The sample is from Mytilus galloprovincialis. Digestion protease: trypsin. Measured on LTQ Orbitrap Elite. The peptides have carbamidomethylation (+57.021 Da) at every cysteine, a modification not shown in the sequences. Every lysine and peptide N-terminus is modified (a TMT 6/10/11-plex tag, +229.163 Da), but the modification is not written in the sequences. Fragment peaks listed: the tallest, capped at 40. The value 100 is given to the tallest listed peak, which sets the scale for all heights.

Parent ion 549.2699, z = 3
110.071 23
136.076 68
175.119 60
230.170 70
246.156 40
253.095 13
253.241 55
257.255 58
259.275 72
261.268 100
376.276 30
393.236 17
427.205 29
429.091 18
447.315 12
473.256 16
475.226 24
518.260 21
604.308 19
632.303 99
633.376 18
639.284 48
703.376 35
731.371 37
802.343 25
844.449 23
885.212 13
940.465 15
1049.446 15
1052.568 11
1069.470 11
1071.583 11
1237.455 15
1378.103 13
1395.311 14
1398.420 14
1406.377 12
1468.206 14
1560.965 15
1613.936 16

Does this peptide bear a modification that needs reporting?
None.

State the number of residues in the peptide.
11 amino acid residues.

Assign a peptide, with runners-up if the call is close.
CQNVIYPDHDR
Match probability: 99%

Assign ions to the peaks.
175.119 (y1 +R) | 427.205 (y3 +HD) | 639.284 (y5 +PD) | 802.343 (y6 +Y) | 518.260 (b2 +CQ) | 632.303 (b3 +N) | 731.371 (b4 +V) | 844.449 (b5 +I) | 604.308 (a3) | 703.376 (a4) | 110.071 (immonium H) | 136.076 (immonium Y) | 230.170 (tag ion)

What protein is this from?
Protein quiver (MGAL_10B041811, A0A8B6E6S8), residues 67 to 77.

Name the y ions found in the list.
y1, y3, y5 and y6.

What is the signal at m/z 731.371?
m/z: 731.371 | Ion: b4 | Description: the first 4 residues (CQNV), charge 1+

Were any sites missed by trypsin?
The peptide contains none.